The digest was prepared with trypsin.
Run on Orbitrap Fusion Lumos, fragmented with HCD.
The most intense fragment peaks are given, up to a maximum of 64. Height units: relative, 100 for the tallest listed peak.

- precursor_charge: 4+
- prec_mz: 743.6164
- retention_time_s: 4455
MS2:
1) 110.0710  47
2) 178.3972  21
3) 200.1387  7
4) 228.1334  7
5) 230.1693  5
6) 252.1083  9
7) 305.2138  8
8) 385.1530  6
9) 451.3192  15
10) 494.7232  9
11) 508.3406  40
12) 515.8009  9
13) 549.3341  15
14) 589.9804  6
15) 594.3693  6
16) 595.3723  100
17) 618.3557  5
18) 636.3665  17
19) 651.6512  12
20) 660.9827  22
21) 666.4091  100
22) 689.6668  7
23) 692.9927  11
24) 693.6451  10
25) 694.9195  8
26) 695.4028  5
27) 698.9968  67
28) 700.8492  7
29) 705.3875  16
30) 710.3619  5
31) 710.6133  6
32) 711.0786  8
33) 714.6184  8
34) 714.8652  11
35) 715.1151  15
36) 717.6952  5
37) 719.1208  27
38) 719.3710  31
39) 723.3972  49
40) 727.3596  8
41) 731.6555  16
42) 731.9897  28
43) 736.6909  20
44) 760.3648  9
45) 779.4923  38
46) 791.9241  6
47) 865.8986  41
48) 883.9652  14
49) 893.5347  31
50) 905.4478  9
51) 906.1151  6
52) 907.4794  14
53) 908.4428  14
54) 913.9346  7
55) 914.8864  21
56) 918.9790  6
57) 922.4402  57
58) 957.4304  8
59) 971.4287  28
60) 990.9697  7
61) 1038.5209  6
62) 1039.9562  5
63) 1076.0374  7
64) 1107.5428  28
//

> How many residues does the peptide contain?
The peptide has 22 residues.

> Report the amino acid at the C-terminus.
K (lysine).

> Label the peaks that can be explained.
451.3192 is y1 +K[TMTpro]; 508.3406 is y2 +G; 595.3723 is y3 +S; 666.4091 is y4 +A; 779.4923 is y5 +L; 893.5347 is y6 +N; 515.8009 is y7++ +H; 791.9241 is y12++; 883.9652 is y14++ +PS; 549.3341 is b2 +[TMTpro]-PF; 636.3665 is b3 +S; 723.3972 is b4 +S; 907.4794 is b6 +PS; 1038.5209 is b7 +M; 914.8864 is b14++; 971.4287 is b15++ +I; 1039.9562 is b16++ +H; 693.6451 is b16+++; 731.6555 is b17+++ +N; 1076.0374 is y18-H3PO4++; 618.3557 is b3-H2O; 705.3875 is b4-H2O; 1107.5428 is b8-H3PO4; 865.8986 is b14-H3PO4++; 922.4402 is b15-H3PO4++; 990.9697 is b16-H3PO4++; 695.4028 is a4; 719.1208 is p-H3PO4++++; 200.1387 is internal NI-CO; 228.1334 is internal NI; 252.1083 is internal HN; 110.0710 is immonium H; 305.2138 is tag ion; 719.3710 is p-H3PO4++++ isotope; 731.9897 is b17+++ isotope

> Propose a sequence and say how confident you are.
[TMTpro]-PFSSPSMS[Phospho]PSHGMNIHNLASGK[TMTpro], almost certain

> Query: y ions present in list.
y1, y2, y3, y4, y5, y6, y7, y12 and y14.

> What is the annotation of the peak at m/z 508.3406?
Ion: y2. m/z: 508.3406. Corresponds to the last 2 residues (GK), charge 1+.